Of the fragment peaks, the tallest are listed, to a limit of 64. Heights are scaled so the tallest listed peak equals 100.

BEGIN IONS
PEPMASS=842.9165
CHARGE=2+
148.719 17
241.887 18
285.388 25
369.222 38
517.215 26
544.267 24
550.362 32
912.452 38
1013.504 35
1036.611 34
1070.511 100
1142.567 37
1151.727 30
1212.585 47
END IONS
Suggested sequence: AAGTTAAAGTGGATEQPPR (0.90)
PTMs: none; Elemental formula: C68H113N23O27; Error: +0.5 ppm; Bond coverage: 6 of 18; Protein: U4/U6.U5 tri-snRNP-associated protein 1 (SART1, O43290); Location: 13-31; Neutral mass: 1683.818 Da; Peptide ends: one end was not made by the enzyme; Order not shown by the fragments: A1-A6, G11-Q16, P17-R19
Identified fragments:
y3	369.222
b7	544.267
y9	912.452
y10	1013.504
y11	1070.511
y13	1212.585

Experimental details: Origin (species): Homo sapiens. The sample: strain: HCT116; material: cells; treatment: doxorubicin and biotin; dose: doxorubicin 1 µM; biotin 50 µM; time: 24 h; medium: McCoy's 5A with dialyzed FBS; extract: streptavidin enrichment of biotinylated proteins. Protease: trypsin. Acquisition instrument: Q Exactive. These are deconvoluted peaks, so an ion of higher charge, the precursor included, can appear at its 1+ m/z.